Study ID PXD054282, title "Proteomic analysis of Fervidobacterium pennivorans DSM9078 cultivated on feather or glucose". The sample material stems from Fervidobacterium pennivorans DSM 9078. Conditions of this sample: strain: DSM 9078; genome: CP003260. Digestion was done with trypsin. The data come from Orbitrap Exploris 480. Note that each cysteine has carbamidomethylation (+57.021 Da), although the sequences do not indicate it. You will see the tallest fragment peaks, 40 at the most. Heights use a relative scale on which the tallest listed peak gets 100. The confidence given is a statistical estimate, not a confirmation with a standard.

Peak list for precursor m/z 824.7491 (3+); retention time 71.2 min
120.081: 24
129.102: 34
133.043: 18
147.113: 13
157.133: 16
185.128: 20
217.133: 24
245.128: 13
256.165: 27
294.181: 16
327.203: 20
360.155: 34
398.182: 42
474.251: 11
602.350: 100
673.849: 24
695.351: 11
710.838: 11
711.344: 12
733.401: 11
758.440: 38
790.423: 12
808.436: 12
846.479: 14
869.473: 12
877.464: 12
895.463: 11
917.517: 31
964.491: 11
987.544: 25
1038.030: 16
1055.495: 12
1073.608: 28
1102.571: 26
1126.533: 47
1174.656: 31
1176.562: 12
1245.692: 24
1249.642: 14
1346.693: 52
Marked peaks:
imm(F)	120.081
y1-H2O	129.102
imm(C(cam))	133.043
y1	147.113
internal-PF-CO	217.133
internal-PF	245.128
internal-PTK	327.203
internal-PFD	360.155
b3	398.182
y5	602.350
y12(2+)	673.849
b6	695.351
y7	758.440
b7-H2O	790.423
b7	808.436
y8-NH3	869.473
b8	895.463
y9	987.544
y19(2+)	1038.030
b9	1055.495
y10	1102.571
b10	1126.533
y11	1249.642
y12	1346.693
Suggested sequence: PYHPLSISCAPFDTQGVPTKEK
Estimated confidence: 99%
Competing matches: none
PTMs: only the fixed ones; Formula: C111H170N28O34S; Intensity explained: 69%; Backbone bonds with an ion: 12 of 21; Protein: Zn-dependent protease-like protein (Ferpe_1908, H9UEL4); Species: Fervidobacterium pennivorans; Neutral mass: 2471.225 Da; Cleavage: one end was not made by the enzyme; Order not fixed by the main ion series: P1-H3, P4-S6, T14-Q15, G16-V17, P18-E21